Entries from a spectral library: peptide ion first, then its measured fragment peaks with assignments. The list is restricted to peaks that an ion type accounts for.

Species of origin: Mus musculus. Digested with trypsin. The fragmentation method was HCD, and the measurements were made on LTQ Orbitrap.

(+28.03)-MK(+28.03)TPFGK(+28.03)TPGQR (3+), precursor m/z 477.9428
132.0842 | 999 = a1; 158.0913 | 21 = y1-NH3; 175.1188 | 131 = y1; 214.1555 | 55 = int GK(+28.03); 229.1282 | 21 = y4²⁺;
230.1852 | 23 = int K(+28.03)T-CO; 258.1813 | 68 = int K(+28.03)T; 283.1390 | 23 = int PGQ; 386.2264 | 31 = y7²⁺; 437.7645 | 79 = b7²⁺;
440.2240 | 32 = y4-NH3; 457.2520 | 278 = y4; 459.7594 | 42 = y8²⁺; 471.9394 | 63 = prec-H2O³⁺; 499.2820 | 31 = y9-H2O²⁺;
508.2880 | 310 = y9²⁺; 549.8115 | 26 = y10-H2O²⁺; 558.2983 | 97 = y5; 558.8120 | 107 = y10²⁺; 559.3197 | 117 = int PFGK(+28.03)T;
627.8683 | 194 = y11-H2O²⁺; 636.8748 | 428 = y11²⁺; 714.4220 | 30 = y6; 771.4457 | 103 = y7; 918.5153 | 73 = y8;
997.5568 | 27 = y9-H2O; 998.5400 | 42 = y9-NH3; 1015.5695 | 383 = y9; 1116.6235 | 61 = y10
Estimated confidence: 90%

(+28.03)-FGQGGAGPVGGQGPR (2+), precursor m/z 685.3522
148.1120 | 999 = a1; 175.1186 | 61 = y1; 272.1704 | 28 = y2; 312.1704 | 27 = y3-NH3; 767.4199 | 40 = y8;
824.4365 | 32 = y9; 895.4786 | 27 = y10; 1009.5269 | 34 = y12; 1177.5955 | 53 = b14-H2O; 1194.5977 | 460 = y14
Estimated confidence: 90%

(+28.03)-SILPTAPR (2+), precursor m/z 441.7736
158.0923 | 27 = y1-NH3; 171.1128 | 16 = int PT-CO; 175.1191 | 83 = y1; 181.0972 | 39 = int PT-H2O; 199.1076 | 25 = int PT;
201.1599 | 697 = a2; 211.1437 | 15 = b2-H2O; 229.1548 | 349 = b2; 252.1343 | 75 = int PTA-H2O; 255.1453 | 384 = y2-NH3;
270.1447 | 63 = int PTA; 271.1581 | 64 = y5²⁺; 272.1718 | 125 = y2; 294.1816 | 14 = int LPT-H2O; 312.1938 | 17 = int LPT;
326.1825 | 98 = y3-NH3; 342.2384 | 66 = b3; 343.2094 | 43 = y3; 383.2310 | 36 = int LPTA; 444.2567 | 75 = y4;
523.2985 | 58 = y5-H2O; 524.2834 | 114 = y5-NH3; 541.3096 | 831 = y5; 637.3633 | 75 = y6-NH3; 654.3940 | 522 = y6;
749.4667 | 19 = y7-H2O; 767.4781 | 999 = y7
Estimated confidence: 90%

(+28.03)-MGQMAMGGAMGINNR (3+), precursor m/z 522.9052
132.0843 | 235 = a1; 158.0910 | 83 = y1-NH3; 175.1188 | 305 = y1; 186.0858 | 67 = int GQ; 189.0679 | 41 = int MG;
272.1338 | 50 = y2-NH3; 345.1585 | 244 = b3; 386.1787 | 74 = y3-NH3; 403.2050 | 205 = y3; 448.2022 | 65 = a4;
476.1996 | 331 = b4; 516.2902 | 155 = y4; 547.2378 | 544 = b5; 556.2881 | 66 = y5-NH3; 573.3101 | 999 = y5;
678.2759 | 95 = b6; 704.3510 | 388 = y6; 735.3000 | 81 = b7; 775.3832 | 78 = y7; 792.3187 | 213 = b8;
832.4158 | 72 = y8; 863.3589 | 40 = b9; 889.4292 | 218 = y9
Estimated confidence: 90%